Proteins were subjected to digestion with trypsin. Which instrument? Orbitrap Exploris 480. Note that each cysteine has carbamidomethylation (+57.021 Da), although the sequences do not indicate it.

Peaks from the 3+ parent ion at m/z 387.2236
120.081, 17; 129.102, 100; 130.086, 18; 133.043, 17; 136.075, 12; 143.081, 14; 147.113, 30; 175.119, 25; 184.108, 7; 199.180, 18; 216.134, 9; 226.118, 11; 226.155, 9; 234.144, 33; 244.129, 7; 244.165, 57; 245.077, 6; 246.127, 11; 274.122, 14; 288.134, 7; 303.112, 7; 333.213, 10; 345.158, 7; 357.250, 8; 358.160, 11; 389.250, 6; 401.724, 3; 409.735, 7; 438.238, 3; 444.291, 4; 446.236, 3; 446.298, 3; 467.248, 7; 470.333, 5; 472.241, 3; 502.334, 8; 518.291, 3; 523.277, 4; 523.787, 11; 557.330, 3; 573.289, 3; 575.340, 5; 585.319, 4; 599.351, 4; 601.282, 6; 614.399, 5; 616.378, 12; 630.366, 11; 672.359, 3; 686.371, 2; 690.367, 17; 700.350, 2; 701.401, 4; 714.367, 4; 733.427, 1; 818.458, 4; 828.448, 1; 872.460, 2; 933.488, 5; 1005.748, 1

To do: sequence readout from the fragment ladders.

The precursor's neutral mass is 1158.649 Da, given m/z 387.2236 and charge 3+.

y ions in order from the C-terminus, measured from water plus a proton (19.018):
y1 147.113: +128.095 = K
y2 234.144: +87.031 = S
y3 333.213: +99.069 = V
y4 446.298: +113.085 = L/I
y5 575.340: +129.042 = E
y6 690.367: +115.027 = D
y7 818.458: +128.091 = K
y8 933.488: +115.030 = D
Delta mass, final y ion to intact peptide (MH+): 226.17 = tentatively L/I + L/I

b ions read from the N-terminal end; the starting point is a proton (1.007):
b? 585.319: +584.312 = a gap of unknown composition
b? 714.367: +129.048 = E

Combined: {226.17}DKDELVSK. These steps give only the mass of each gap. Leu and Ile weigh the same, so both are written L.

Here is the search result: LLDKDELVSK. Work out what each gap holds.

226.17 = LL (calculated 226.168)
Peptide mass: 1158.650 Da (calculated).

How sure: 0.99
Fragment ions:
129.102	y1-18
130.086	y1-17
147.113	y1
199.180	a2
216.134	y2-18
234.144	y2
333.213	y3
358.160	internal DEL
409.735	y7^2+
446.298	y4
467.248	y8^2+
472.241	internal LDKD
523.787	y9^2+
557.330	y5-18
575.340	y5
585.319	b5
672.359	y6-18
686.371	a6
690.367	y6
714.367	b6
818.458	y7
933.488	y8